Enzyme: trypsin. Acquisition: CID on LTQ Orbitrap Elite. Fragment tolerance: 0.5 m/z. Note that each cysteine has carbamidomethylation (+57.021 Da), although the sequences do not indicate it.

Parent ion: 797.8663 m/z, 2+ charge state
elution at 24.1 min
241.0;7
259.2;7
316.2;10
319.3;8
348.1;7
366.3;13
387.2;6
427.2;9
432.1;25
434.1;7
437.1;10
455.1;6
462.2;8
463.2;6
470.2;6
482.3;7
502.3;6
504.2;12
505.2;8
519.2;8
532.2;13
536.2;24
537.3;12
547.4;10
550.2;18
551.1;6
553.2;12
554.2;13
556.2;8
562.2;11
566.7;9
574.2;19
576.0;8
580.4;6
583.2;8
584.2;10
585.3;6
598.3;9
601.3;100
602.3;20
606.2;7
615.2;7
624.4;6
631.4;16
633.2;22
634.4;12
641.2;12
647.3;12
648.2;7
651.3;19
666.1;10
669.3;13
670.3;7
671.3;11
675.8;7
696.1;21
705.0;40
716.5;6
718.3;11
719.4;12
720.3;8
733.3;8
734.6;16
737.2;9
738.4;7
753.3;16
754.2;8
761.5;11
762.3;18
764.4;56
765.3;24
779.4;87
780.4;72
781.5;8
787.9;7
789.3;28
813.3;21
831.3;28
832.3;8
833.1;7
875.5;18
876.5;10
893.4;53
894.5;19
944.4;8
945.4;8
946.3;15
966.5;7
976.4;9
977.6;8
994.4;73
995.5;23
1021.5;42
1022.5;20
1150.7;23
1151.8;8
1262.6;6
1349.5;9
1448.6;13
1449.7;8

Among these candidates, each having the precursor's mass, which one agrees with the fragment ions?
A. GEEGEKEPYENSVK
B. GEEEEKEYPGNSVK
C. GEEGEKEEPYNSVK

B, peptide GEEEEKEYPGNSVK.

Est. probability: 99%
Assignments: 504.2 is y5 | 601.3 is y6 | 764.4 is y7 | 893.4 is y8 | 1021.5 is y9 | 1150.7 is y10 | 576.0 is y10++ | 705.0 is y12++ | 316.2 is b3 | 574.2 is b5 | 831.3 is b7 | 994.4 is b8 | 1349.5 is b12 | 1448.6 is b13 | 583.2 is y6-H2O | 875.5 is y8-H2O | 502.3 is y9-H2O++ | 556.2 is b5-H2O | 813.3 is b7-H2O | 976.4 is b8-H2O | 966.5 is a8 | 602.3 is y6 isotope | 765.3 is y7 isotope | 832.3 is b7 isotope | 894.5 is y8 isotope | 995.5 is b8 isotope | 1022.5 is y9 isotope | 1151.8 is y10 isotope | 1449.7 is b13 isotope